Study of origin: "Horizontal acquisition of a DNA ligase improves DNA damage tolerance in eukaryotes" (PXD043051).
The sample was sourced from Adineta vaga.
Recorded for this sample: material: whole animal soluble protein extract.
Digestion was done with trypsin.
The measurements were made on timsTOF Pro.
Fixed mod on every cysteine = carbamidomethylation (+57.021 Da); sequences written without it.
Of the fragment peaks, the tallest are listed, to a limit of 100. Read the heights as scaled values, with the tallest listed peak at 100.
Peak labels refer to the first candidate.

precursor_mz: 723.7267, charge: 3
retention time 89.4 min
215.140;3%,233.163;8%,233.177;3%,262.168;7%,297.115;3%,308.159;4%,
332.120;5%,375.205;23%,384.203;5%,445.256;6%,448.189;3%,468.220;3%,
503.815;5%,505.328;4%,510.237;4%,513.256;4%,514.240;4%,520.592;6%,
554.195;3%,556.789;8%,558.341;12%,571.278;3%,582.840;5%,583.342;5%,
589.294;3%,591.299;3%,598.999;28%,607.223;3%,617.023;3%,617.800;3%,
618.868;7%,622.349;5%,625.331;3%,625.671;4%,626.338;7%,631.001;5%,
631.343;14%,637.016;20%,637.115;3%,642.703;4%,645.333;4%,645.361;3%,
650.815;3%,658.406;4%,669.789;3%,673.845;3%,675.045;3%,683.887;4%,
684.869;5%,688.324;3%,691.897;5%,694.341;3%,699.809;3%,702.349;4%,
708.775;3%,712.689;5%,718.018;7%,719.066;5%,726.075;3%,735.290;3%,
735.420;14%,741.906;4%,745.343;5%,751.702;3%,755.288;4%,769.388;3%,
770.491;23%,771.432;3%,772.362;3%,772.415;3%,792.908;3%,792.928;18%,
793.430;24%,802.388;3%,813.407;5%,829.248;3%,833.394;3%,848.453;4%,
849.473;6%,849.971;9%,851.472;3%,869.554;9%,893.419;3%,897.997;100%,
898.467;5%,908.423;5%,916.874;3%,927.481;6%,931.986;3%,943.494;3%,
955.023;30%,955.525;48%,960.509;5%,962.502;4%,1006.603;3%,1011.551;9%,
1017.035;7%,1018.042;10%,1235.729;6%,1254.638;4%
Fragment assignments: 897.997 (y17++); 955.525 (y18++ iso1); 955.023 (y18++); 598.999 (y17+++); 793.430 (y15++ iso1); 375.205 (b3); 770.491 (y7); 637.016 (y18+++); 792.928 (y15++); 735.420 (y14++); 558.341 (y5); 849.971 (y16++ iso1); 1011.551 (y19++); 869.554 (y8); 233.163 (a2); 849.473 (y16++); 445.256 (y4); 1235.729 (y12); 960.509 (b18-H2O++); 503.815 (y9++); 691.897 (y13++); 583.342 (y11++ iso1); 582.840 (y11++); 1006.603 (y9); 769.388 (b7-H2O); 650.815 (b12++)
Likeliest peptide: FLNPLDSFAASHVIVLNVGR, high
PTMs: none
Chemical formula: C100H157N27O27
Cleavages seen: 14 of 19
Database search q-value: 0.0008
Precursor neutral mass: 2168.158 Da
Residues the ladder does not order: A10-S11, I14-V15, N17-R20